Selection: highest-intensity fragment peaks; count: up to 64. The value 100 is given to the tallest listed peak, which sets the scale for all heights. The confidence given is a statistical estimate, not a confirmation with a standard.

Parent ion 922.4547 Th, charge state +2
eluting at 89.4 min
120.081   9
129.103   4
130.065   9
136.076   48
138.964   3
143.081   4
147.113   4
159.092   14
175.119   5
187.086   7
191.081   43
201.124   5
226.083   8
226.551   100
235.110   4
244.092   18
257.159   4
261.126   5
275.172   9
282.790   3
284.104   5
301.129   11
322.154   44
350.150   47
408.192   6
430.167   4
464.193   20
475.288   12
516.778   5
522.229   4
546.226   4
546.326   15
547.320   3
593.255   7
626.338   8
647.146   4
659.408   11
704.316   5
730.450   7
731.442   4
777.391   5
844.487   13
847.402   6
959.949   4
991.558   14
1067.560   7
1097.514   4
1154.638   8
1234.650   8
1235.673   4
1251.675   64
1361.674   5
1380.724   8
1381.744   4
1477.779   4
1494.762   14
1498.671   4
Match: YWNEPYFNAIASIQK (50%) / YWNEPYFNALASLQK (50%)
I/L variants: identical fragment masses.
Ion assignments for the leading candidate: 120.081 [F immonium], 129.103 [y1-H2O], 136.076 [Y immonium], 147.113 [y1], 159.092 [W immonium], 201.124 [internal SI], 226.083 [internal NE-H2O], 244.092 [internal NE], 257.159 [y2-H2O], 261.126 [internal PY], 275.172 [y2], 301.129 [internal WN], 322.154 [a2], 350.150 [b2], 408.192 [internal PYF], 464.193 [b3], 475.288 [y4], 546.326 [y5], 626.338 [y11++], 659.408 [y6], 730.450 [y7], 844.487 [y8], 991.558 [y9], 1154.638 [y10], 1234.650 [y11-NH3], 1251.675 [y11], 1380.724 [y12], 1494.762 [y13]

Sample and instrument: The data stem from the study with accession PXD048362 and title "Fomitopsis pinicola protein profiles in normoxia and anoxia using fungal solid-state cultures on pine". This one is from Fomitopsis pinicola. Proteins were proteolysed with trypsin. Acquisition instrument: Orbitrap Exploris 480.